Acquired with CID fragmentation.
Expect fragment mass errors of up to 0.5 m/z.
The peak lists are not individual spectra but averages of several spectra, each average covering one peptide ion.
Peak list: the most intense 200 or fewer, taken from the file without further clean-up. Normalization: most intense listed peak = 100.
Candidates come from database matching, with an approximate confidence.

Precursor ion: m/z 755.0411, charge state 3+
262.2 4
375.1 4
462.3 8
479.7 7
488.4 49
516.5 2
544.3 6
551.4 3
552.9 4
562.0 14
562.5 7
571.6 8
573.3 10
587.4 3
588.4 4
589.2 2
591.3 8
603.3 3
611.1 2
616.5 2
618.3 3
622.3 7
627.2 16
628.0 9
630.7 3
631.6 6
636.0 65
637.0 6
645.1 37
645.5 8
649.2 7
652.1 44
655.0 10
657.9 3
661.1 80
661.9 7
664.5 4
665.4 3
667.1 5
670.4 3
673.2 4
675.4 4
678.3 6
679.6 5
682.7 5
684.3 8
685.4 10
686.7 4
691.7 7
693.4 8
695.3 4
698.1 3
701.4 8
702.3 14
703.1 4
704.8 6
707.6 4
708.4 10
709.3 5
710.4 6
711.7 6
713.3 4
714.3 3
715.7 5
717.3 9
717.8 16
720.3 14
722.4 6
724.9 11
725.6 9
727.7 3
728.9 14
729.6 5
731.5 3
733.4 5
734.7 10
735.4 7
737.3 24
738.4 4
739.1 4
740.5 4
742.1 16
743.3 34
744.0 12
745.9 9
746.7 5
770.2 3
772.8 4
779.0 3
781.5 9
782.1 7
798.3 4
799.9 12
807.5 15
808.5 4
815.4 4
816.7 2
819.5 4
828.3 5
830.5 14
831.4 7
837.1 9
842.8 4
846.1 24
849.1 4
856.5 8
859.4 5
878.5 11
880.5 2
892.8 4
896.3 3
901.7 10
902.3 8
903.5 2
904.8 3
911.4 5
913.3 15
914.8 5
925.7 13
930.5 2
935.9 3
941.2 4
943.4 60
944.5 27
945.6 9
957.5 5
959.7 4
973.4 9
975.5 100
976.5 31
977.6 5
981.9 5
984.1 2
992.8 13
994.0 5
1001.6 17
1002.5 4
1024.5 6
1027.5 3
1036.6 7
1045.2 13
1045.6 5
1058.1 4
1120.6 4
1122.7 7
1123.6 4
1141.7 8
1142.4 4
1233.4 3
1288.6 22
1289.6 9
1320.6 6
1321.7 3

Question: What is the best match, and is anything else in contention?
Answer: KSEENLELPTFPASEESLSR
Reliability: almost certain, 99%

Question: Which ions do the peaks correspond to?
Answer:
* 262.2 = y(2)
* 462.3 = y(4)
* 488.4 = y(9) 2+
* 562.0 = y(10) 2+
* 573.3 = y(5)-H2O
* 588.4 = b(5)
* 591.3 = y(5)
* 636.0 = b(11)-H2O 2+
* 645.1 = b(11) 2+
* 661.1 = y(12) 2+
* 684.3 = b(6)-NH3 or b(12)-H2O 2+
* 701.4 = b(6)
* 702.3 = y(6)-H2O
* 717.8 = y(13) 2+
* 720.3 = y(6)
* 728.9 = b(13) 2+
* 807.5 = y(7)
* 808.5 = y(7) 13C
* 830.5 = b(7)
* 831.4 = b(7) 13C
* 837.1 = b(15) 2+
* 878.5 = y(8)
* 901.7 = b(16) 2+
* 943.4 = b(8)
* 944.5 = b(8) 13C
* 975.5 = y(9)
* 976.5 = y(9) 13C
* 1001.6 = b(18) 2+
* 1045.2 = b(19) 2+
* 1141.7 = b(10)
* 1288.6 = b(11)
* 1289.6 = b(11) 13C
* 1320.6 = y(12)
* 1321.7 = y(12) 13C

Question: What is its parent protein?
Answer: HIG1 domain-containing protein C25B8.07c, mitochondrial (SPAC25B8.07c, Q9UTB1), residues 8 to 27.

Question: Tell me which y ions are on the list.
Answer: y2, y4, y5, y6, y7, y8, y9, y10, y12 and y13.